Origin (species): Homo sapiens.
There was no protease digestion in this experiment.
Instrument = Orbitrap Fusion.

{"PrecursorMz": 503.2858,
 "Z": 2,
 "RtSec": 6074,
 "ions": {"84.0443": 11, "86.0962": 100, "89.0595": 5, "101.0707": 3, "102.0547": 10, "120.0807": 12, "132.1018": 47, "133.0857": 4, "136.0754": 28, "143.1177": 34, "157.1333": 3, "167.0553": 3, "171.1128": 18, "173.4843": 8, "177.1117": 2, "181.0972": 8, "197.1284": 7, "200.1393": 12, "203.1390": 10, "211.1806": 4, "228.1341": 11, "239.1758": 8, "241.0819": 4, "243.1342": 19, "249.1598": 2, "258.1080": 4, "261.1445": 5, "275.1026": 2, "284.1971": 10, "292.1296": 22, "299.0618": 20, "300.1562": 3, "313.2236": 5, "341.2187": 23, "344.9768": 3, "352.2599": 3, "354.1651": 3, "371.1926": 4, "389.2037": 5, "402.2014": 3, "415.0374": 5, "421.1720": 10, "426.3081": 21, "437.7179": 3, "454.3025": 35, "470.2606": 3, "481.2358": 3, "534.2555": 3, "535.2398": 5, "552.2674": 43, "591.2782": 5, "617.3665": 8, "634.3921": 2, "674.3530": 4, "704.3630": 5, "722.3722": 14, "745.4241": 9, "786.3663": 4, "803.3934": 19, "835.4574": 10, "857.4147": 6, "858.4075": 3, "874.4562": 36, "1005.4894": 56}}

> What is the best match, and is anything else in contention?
{"GLLGIYQEL": "99%"}

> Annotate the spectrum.
84.0443	immonium E-H2O
86.0962	immonium L/I
101.0707	immonium Q
102.0547	immonium E
132.1018	y1
136.0754	immonium Y
143.1177	a2
171.1128	b2
243.1342	y2-H2O
258.1080	int. QE
261.1445	y2
284.1971	b3
292.1296	int. YQ
313.2236	a4
341.2187	b4
371.1926	y3-H2O
389.2037	y3
421.1720	int. YQE
426.3081	a5
454.3025	b5
534.2555	y4-H2O
535.2398	y4-NH3
552.2674	y4
617.3665	b6
704.3630	y6-H2O
722.3722	y6
745.4241	b7
835.4574	y7

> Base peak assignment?
m/z 86.0962 corresponds to immonium L/I, i.e. the immonium ion of leucine or isoleucine.

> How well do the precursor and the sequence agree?
The computed m/z is 503.2844; the error is therefore +2.8 ppm.